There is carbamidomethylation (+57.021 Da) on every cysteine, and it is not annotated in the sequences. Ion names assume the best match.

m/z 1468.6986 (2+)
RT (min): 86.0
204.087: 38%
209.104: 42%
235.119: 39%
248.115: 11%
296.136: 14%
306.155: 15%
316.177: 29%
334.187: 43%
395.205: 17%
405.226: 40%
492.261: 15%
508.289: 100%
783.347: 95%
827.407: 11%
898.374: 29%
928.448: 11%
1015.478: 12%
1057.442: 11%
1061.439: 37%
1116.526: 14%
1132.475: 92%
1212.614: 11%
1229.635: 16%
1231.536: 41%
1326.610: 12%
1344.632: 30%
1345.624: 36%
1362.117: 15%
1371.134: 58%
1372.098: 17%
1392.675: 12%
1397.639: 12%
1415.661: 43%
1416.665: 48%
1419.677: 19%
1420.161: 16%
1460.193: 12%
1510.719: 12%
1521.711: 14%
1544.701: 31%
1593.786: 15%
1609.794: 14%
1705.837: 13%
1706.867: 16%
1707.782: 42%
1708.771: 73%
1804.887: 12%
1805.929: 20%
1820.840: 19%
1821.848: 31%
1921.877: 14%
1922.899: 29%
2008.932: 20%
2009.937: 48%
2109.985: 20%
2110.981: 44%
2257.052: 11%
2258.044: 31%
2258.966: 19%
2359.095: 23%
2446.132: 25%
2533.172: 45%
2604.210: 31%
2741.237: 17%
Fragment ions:
mz,ion
508.289,y4
783.347,y6
1132.475,y9
1708.771,y14 isotope
1416.665,y12 isotope
2110.981,y18 isotope
334.187,b3
1415.661,y12
209.104,int. HA
1707.782,y14
1231.536,y10
405.226,b4
235.119,int. PH
1061.439,y8
1345.624,y11 isotope
1544.701,y13
1821.848,y15 isotope
1344.632,y11
898.374,y7
316.177,b3-18
2109.985,y18
2008.932,y17
1820.840,y15
395.205,y3
1229.635,b12
306.155,int. PHA
492.261,b5
1362.117,y24-17(2+)
1521.711,b14
1921.877,y16
1116.526,b11
296.136,int. HAS
1705.837,b16
1392.675,b13
1015.478,b10
1460.193,precursor-17(2+)
1326.610,y11-18
1804.887,b17
1397.639,y12-18
827.407,b8
2257.052,y19
928.448,b9
Hits:
1. VPHASSTFTSTLYEALVAYDCDLGYR: 99%
Theoretical neutral mass: 2935.3698 Da
Source protein: Sushi, von Willebrand factor type A, EGF and pentraxin domain-containing protein 1 (DPMN_082738, A0A9D3Y9T2)
Residues: 3268-3293
Measured neutral mass: 2935.383 Da
Order taken from the database: V1-H3, S6-T7, C21-D22, G24-R26

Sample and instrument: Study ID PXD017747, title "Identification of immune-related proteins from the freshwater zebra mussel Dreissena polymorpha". The sample originates from Dreissena polymorpha. Hemolymph centrifuged into hemocytes (Tri-reagent extraction) and plasma (acetone precipitation); short SDS-PAGE migration, single band, trypsin digestion; nanoLC C18 90 min gradient, Q Exactive HF data-dependent Top20, spectral counting. The digestion used trypsin. The instrument was Q Exactive HF.